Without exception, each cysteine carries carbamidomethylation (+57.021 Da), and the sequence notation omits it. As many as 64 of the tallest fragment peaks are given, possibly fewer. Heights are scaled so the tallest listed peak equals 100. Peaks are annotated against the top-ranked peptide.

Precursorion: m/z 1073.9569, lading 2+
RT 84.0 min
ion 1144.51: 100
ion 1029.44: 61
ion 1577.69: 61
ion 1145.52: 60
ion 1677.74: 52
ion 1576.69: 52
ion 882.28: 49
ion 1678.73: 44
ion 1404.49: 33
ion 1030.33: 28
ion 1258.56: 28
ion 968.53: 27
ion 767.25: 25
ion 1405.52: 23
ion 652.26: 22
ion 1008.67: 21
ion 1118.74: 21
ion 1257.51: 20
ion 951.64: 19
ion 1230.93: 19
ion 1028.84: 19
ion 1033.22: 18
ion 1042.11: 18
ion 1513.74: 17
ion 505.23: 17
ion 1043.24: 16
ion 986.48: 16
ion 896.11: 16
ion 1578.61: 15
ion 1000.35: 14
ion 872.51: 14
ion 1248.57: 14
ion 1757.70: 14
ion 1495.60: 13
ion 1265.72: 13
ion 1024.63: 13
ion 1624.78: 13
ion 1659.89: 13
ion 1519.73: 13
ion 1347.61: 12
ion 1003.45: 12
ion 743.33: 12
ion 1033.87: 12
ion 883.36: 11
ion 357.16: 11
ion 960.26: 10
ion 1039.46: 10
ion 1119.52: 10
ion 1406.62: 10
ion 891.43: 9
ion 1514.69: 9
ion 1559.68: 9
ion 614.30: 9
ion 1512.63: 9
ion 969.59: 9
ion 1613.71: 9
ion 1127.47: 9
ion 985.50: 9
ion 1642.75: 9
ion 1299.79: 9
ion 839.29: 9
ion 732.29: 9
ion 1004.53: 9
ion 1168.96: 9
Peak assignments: 505.23 (y_4), 652.26 (y_5 +F), 767.25 (y_6 +D), 882.28 (y_7 +D), 1029.44 (y_8 +F), 1144.51 (y_9 +D), 1257.51 (y_10 +I), 1404.49 (y_11 +M[Oxidation]), 1519.73 (y_12 +D), 1576.69 (y_13 +G), 1677.74 (y_14 +T), 839.29 (y_14++), 896.11 (y_15++ +L), 357.16 (b_3 +INE), 743.33 (b_7), 1003.45 (b_9 +M[Oxidation]I), 1265.72 (b_11 +DF), 1495.60 (b_13 +DD), 1642.75 (b_14 +F), 1757.70 (b_15 +D), 1127.47 (y_9-NH3), 1559.68 (y_13-NH3), 872.51 (b_8-H2O), 985.50 (b_9-H2O), 986.48 (b_9-NH3), 1248.57 (b_11-NH3), 1624.78 (b_14-H2O), 883.36 (y_7 iso1), 1004.53 (b_9 iso1), 1030.33 (y_8 iso1), 1145.52 (y_9 iso1), 1405.52 (y_11 iso1), 1577.69 (y_13 iso1), 1678.73 (y_14 iso1)
Possible sequences:
  INELTGDM[Oxidation]IDFDDFDNEK (prob. 99%)
Modified residues: oxidation on M8
Calculated monoisotopic mass: 2145.9048 Da
Mass error: -2.6 ppm
Intensity explained: 67%
Cleavages seen: 13 of 17
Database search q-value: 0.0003
Protein: Uncharacterized protein (mhp263, Q601D9)
Protein's organism: Mesomycoplasma hyopneumoniae
Measured neutral mass: 2145.899 Da
Order not shown by the fragments: I1-E3, N16-K18

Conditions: The study's record names Mesomycoplasma hyopneumoniae 232 and Mycoplasma feriruminatoris. Experimental condition: strain: 232; material: cells; medium: Hayflick medium without glucose with 0.5% sodium pyruvate; time: 48 h growth. Protease: trypsin. The mass spectrometer used was LTQ Orbitrap Velos, with CID as the fragmentation method. Fragments were measured at unit resolution, so match them within 0.5 m/z.